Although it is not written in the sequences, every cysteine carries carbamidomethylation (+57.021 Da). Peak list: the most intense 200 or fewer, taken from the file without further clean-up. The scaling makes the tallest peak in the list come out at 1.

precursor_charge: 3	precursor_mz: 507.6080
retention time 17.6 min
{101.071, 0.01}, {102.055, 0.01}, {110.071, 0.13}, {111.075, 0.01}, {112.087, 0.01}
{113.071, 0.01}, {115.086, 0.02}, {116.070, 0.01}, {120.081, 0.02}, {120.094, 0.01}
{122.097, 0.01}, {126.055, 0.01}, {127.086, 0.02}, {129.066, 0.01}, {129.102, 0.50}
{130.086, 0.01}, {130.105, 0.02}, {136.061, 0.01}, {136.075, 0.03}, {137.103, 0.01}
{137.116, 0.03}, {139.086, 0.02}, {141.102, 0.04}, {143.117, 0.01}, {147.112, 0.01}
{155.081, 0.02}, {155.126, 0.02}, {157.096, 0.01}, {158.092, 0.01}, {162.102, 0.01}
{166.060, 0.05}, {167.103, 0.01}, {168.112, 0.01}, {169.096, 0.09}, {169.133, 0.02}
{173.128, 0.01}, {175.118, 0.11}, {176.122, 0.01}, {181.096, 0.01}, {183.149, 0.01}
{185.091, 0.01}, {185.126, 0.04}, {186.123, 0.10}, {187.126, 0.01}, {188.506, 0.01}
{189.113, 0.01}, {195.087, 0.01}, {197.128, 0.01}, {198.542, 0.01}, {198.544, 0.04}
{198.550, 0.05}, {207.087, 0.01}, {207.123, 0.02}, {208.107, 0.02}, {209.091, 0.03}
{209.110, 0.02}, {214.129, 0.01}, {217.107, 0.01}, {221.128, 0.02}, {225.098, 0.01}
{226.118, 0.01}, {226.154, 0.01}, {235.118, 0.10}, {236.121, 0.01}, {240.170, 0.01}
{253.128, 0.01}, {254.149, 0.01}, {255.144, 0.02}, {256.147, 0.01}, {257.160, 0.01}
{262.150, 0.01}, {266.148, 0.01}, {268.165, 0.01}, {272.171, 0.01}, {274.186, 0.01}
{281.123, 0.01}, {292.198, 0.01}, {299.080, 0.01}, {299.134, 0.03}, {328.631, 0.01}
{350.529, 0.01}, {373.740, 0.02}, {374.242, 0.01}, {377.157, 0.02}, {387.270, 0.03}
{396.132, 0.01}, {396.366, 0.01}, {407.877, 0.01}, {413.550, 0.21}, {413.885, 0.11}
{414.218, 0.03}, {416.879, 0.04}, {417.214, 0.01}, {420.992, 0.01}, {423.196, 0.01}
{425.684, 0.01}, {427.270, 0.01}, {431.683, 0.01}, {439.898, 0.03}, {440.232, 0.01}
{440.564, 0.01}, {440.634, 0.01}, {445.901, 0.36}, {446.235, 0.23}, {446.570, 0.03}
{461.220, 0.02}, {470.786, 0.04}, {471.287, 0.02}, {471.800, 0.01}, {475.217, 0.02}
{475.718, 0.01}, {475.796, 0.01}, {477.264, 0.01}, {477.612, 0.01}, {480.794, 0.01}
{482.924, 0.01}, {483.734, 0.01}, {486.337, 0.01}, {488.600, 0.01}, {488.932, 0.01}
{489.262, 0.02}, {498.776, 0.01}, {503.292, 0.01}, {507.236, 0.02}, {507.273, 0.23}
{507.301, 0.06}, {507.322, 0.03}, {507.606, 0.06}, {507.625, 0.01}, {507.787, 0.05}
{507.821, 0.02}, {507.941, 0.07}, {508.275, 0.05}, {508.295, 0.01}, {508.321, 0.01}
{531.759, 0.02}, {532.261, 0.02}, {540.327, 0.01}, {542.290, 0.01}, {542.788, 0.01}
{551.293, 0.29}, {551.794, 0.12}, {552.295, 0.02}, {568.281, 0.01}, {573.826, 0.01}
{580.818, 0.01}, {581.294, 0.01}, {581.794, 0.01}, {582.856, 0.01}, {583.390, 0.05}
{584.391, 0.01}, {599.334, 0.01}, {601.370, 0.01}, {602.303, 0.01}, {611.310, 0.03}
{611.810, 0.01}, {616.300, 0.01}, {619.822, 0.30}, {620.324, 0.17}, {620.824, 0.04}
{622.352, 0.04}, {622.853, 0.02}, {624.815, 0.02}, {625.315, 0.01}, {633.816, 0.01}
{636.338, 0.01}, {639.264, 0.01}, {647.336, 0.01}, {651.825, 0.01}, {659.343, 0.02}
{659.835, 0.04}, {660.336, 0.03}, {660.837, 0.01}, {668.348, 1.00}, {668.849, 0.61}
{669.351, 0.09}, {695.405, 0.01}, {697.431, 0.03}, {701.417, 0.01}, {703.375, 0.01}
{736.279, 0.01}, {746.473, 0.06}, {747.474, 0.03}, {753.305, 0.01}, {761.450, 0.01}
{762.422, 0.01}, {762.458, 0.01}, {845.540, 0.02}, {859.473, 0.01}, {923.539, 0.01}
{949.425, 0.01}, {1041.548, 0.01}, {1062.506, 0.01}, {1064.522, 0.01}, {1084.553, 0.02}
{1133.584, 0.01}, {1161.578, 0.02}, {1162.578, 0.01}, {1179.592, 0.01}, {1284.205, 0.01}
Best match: GKPHCSRN[+0.9840]PVLVR
Chance of being right: 99%
Monoisotopic mass: 1519.8042 Da
Mass error: -1.3 ppm
Backbone bonds with an ion: 9 of 12
From protein: Large ribosomal subunit protein eL6 (RPL6, Q02878)
Location: 40-52
Peak assignments: 668.348 [y11++] | 668.849 [y11++ isotope] | 445.901 [y11+++] | 619.822 [y10++] | 551.293 [y9++] | 446.235 [y11+++ isotope] | 413.550 [y10+++] | 620.324 [y10++ isotope] | 110.071 [immonium H] | 551.794 [y9++ isotope] | 413.885 [y10+++ isotope] | 175.118 [y1] | 235.118 [int PH] | 186.123 [b2] | 669.351 [y11++ 2nd isotope] | 169.096 [b2-NH3] | 507.606 [parent+++] | 583.390 [y5] | 659.835 [y11-NH3++] | 620.824 [y10++ 2nd isotope] | 660.336 [y11-NH3++ isotope] | 446.570 [y11+++ 2nd isotope] | 611.310 [y10-NH3++] | 414.218 [y10+++ 2nd isotope] | 387.270 [y3] | 1084.553 [y9-NH3] | 207.123 [int PH-CO] | 169.133 [int PV-CO] | 552.295 [y9++ 2nd isotope] | 659.343 [y11-H2O++] | 753.305 [int PHCSRN[+0.9840]] | 486.337 [y4] | 266.148 [b3-NH3] | 660.837 [y11-NH3++ 2nd isotope] | 611.810 [y10-NH3++ isotope] | 197.128 [int PV] | 488.932 [y12+++ isotope] | 112.087 [immonium R-NH3] | 236.121 [int PH isotope] | 274.186 [y2] | 111.075 [immonium H isotope] | 584.391 [y5 isotope] | 158.092 [y1-NH3] | 292.198 [y5++] | 488.600 [y12+++] | 226.154 [int KP] | 187.126 [b2 isotope] | 542.290 [y9-H2O++] | 176.122 [y1 isotope] | 257.160 [y2-NH3] | 168.112 [b2-H2O] | 923.539 [y8-H2O]

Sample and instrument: The sample comes from Homo sapiens. The sample: strain: HEK293; material: cells; method: SILAC labelling; fraction: 04. The enzyme used for digestion was trypsin. Note that fragmentation was by HCD.